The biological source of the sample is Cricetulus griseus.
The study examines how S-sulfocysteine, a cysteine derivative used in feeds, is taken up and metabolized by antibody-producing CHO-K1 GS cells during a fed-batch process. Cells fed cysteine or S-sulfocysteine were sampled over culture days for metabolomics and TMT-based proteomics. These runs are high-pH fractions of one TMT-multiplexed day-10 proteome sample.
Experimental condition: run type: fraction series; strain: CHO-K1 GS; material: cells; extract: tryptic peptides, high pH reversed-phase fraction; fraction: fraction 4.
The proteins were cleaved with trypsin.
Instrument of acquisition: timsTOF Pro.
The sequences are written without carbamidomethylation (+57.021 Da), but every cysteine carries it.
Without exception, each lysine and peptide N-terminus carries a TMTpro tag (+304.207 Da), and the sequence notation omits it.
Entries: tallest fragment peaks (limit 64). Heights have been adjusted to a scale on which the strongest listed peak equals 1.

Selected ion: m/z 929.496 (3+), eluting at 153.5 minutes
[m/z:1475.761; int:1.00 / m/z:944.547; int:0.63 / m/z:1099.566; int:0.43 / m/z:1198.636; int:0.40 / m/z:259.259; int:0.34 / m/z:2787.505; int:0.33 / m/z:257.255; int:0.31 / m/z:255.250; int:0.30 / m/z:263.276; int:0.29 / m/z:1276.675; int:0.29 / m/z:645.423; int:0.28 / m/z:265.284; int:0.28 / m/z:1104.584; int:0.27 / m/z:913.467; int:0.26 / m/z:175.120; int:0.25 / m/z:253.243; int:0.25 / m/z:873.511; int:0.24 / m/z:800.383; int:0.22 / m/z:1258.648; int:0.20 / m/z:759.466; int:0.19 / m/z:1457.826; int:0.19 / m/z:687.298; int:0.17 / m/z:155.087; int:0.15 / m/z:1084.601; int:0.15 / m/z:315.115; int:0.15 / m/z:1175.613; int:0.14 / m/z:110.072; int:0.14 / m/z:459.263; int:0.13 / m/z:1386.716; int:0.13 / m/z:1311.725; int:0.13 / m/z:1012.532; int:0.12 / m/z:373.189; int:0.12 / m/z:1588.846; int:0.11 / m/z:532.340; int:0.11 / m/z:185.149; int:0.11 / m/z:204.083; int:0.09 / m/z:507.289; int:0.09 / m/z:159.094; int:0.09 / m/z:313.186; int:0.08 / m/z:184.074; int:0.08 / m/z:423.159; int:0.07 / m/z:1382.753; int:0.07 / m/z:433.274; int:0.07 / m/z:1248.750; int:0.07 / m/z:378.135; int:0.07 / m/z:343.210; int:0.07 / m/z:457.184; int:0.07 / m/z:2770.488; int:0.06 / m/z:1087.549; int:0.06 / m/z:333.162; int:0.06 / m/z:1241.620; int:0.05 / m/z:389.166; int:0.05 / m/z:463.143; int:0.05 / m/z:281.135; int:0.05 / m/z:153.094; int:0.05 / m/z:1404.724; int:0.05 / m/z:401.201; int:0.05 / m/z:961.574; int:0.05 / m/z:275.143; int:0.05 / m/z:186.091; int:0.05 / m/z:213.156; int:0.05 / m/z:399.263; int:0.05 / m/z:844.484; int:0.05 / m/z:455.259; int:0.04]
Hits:
1. QVINNACATQAIVSVLLNCTHR (0.99)
Modified residues: only the fixed ones
Bonds covered: 18 of 21
Taxon: Cricetulus griseus
Neutral mass: 2785.466 Da
Residues the ladder does not order: N18-H21
Matched peaks:
* 110.072 = immonium H
* 175.120 = y1
* 313.186 = internal QAI
* 399.263 = internal IVSV
* 433.274 = b1
* 532.340 = b2
* 645.423 = b3
* 687.298 = y5
* 759.466 = b4
* 800.383 = y6
* 873.511 = b5
* 913.467 = y7
* 944.547 = b6
* 1012.532 = y8
* 1087.549 = b7-NH3
* 1099.566 = y9
* 1104.584 = b7
* 1175.613 = b8
* 1198.636 = y10
* 1258.648 = b9-H2O
* 1276.675 = b9
* 1311.725 = y11
* 1382.753 = y12
* 1386.716 = b10-H2O
* 1404.724 = b10
* 1475.761 = b11
* 1588.846 = b12